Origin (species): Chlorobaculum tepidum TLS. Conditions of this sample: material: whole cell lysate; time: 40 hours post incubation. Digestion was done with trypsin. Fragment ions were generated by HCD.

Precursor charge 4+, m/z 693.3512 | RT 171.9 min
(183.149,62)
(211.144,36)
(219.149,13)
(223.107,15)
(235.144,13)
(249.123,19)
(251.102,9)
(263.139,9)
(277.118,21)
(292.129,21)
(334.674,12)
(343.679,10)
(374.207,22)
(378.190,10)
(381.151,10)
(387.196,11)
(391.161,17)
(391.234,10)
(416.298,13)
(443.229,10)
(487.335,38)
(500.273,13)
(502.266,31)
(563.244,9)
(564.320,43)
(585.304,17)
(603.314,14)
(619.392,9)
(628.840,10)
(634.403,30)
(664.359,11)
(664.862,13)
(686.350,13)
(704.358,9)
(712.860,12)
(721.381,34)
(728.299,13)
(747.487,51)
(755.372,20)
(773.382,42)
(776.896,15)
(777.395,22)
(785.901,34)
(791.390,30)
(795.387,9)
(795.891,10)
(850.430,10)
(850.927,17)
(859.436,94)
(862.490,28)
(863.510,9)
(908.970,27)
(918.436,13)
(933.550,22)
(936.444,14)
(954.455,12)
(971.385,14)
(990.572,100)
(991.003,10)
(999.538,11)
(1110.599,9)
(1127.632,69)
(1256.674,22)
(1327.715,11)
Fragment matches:
416.298	y_3
487.335	y_4
634.403	y_5
747.487	y_6
933.550	y_8
990.572	y_9
1127.632	y_10
564.320	y_10²⁺
1256.674	y_11
628.840	y_11²⁺
1327.715	y_12
664.359	y_12²⁺
721.381	y_13²⁺
785.901	y_14²⁺
859.436	y_15²⁺
908.970	y_16²⁺
211.144	b_2
374.207	b_3
502.266	b_4
603.314	b_5
704.358	b_6
791.390	b_7
954.455	b_8
1110.599	y_10-NH3
712.860	y_13-NH3²⁺
776.896	y_14-H2O²⁺
777.395	y_14-NH3²⁺
850.430	y_15-H2O²⁺
850.927	y_15-NH3²⁺
585.304	b_5-H2O
686.350	b_6-H2O
773.382	b_7-H2O
936.444	b_8-H2O
183.149	a_2
223.107	int. SY-CO
235.144	int. YV-CO
249.123	int. FE-CO
251.102	int. SY
263.139	int. YV
277.118	int. FE
292.129	int. YQ
381.151	int. HGAD
391.161	int. FEN
664.862	y_12²⁺+i
ID: PIYQTTSYVFENAEHGADLFALRK
Estimated confidence: 99%
Mods: none | Formula: C127H188N32O38 | Calculated monoisotopic mass: 2769.3762 Da | Mass error: -0.2 ppm | Matched intensity: 82% | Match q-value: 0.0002 | Protein's organism: Chlorobaculum tepidum | Observed mass: 2769.376 Da | Residues the ladder does not order: P1-I2, A17-D18, L22-K24